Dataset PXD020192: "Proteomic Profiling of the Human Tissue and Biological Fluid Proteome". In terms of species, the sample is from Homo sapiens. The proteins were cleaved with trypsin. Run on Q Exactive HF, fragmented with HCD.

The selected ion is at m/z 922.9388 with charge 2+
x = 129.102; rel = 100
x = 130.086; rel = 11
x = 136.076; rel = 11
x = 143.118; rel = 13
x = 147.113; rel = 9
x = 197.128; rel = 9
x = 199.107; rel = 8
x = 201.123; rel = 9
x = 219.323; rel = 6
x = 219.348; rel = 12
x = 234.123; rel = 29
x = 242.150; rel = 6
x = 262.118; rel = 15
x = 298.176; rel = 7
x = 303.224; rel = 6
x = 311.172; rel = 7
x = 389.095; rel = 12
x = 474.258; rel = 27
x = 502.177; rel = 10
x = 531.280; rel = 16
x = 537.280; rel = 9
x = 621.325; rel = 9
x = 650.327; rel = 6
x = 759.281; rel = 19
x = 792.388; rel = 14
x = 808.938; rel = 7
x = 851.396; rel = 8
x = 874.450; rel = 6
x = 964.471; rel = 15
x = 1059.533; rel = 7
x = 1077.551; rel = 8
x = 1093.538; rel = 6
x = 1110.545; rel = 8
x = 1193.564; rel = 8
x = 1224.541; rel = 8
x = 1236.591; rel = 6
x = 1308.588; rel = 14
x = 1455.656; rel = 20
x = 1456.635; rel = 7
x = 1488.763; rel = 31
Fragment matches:
- y1, 147.113
- y4, 474.258
- y5, 621.325
- y10, 1193.564
- y11, 1308.588
- y12, 1455.656
- y13^2+, 792.388
- b2, 262.118
- b4, 537.280
- b10, 1224.541
- y1-18, 129.102
- y1-17, 130.086
- a2, 234.123
Ranking: {"(+57.02)-GFKFDTDELNFPTEK": "70%", "something unlisted": "30%"}